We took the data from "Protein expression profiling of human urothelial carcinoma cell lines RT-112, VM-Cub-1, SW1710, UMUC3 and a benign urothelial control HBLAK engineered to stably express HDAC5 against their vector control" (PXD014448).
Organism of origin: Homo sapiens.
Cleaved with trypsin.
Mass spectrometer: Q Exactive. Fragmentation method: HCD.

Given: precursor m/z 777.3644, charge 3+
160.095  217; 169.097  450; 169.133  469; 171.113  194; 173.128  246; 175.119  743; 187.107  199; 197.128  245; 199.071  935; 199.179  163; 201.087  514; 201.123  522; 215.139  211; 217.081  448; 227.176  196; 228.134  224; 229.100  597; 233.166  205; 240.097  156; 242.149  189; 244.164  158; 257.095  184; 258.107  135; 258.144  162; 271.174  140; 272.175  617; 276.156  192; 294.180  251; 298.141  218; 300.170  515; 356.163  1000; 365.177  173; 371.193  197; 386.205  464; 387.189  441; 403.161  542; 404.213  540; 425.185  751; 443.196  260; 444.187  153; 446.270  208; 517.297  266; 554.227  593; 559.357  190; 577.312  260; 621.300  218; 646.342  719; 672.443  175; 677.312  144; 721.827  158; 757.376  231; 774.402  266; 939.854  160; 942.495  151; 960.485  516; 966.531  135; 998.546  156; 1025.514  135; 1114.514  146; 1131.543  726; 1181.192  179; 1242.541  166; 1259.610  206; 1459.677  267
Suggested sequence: C(+39.99)IVSEWIAEQGNWQEIQEK (moderate, 75%); alternatively none of these (very low, 25%)
Precursor neutral mass: 2329.071 Da
Interpreted peaks:
int VS-H2O	169.097
int VS	187.107
int SE-H2O	199.071
int AE	201.087
int SE	217.081
a2	229.100
int EQ-H2O	240.097
int IQ	242.149
b2	257.095
int EQ	258.107
y2-H2O	258.144
int WI-CO	272.175
y2	276.156
int WI	300.170
b3	356.163
int QEI	371.193
y3-H2O	386.205
y3-NH3	387.189
int SEW	403.161
y3	404.213
b4-H2O	425.185
b4	443.196
int WQE	444.187
y4	517.297
b5-H2O	554.227
y10-H2O++	621.300
y5	646.342
y12-NH3++	721.827
y6-NH3	757.376
y6	774.402
y7	960.485
y9-NH3	1114.514
y9	1131.543
y10	1259.610
y12	1459.677